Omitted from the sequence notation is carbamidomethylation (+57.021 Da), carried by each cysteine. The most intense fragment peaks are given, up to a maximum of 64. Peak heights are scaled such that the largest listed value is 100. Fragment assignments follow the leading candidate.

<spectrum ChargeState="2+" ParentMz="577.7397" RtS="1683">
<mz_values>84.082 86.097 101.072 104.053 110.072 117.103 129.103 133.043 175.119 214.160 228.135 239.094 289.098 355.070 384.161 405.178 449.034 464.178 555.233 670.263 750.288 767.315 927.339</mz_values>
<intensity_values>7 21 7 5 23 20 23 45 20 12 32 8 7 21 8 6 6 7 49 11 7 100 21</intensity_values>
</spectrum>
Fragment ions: {"101.072": "a2", "133.043": "Imm-C(cam)", "175.119": "y1", "228.135": "b3", "384.161": "y6++", "464.178": "y7++", "555.233": "y4", "670.263": "y5", "750.288": "y6-NH3", "767.315": "y6", "927.339": "y7"}
Putative peptide: GAVCPDGYCR
Reliability: 0.99
Mass error: +0.3 ppm; Explained intensity: 66%; Bond coverage: 5 of 9; Residues whose order the peaks leave open: G1-V3, G7-C9

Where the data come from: The sample was prepared from Dreissena polymorpha. The digest was prepared with trypsin. Instrument = Q Exactive HF.